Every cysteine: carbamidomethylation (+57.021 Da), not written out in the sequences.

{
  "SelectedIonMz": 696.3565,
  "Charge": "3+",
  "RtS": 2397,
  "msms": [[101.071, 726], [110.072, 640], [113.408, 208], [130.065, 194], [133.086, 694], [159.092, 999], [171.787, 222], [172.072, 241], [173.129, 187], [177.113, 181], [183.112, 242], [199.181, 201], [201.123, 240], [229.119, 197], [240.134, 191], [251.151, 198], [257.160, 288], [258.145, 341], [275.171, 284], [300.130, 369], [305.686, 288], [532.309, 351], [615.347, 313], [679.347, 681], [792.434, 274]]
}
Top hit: NGQVELHEFLQLM(ox)SAVQK
Probability correct: 0.90
Monoisotopic mass: 2086.0517 Da
Mass error: -1.9 ppm
Bonds covered: 6 of 17
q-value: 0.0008
Observed mass: 2086.048 Da
Order taken from the database: N1-G2, V4-Q11, S14-V16, Q17-K18
Peak identities:
m/z 275.171: y2
m/z 532.309: y5
m/z 679.347: y6
m/z 792.434: y7
m/z 172.072: b2
m/z 300.130: b3
m/z 257.160: y2-18
m/z 258.145: y2-17
m/z 615.347: y6-64
m/z 101.071: Q immonium
m/z 110.072: H immonium

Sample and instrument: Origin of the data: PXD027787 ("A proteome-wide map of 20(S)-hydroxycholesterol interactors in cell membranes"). Sample origin: Mus musculus. Experimental condition: strain: NIH3T3; material: cell lysate; extract: biotinylated 20(S)-hydroxycholesterol probe pulldown. The proteins underwent trypsin digestion. Frag. method: HCD.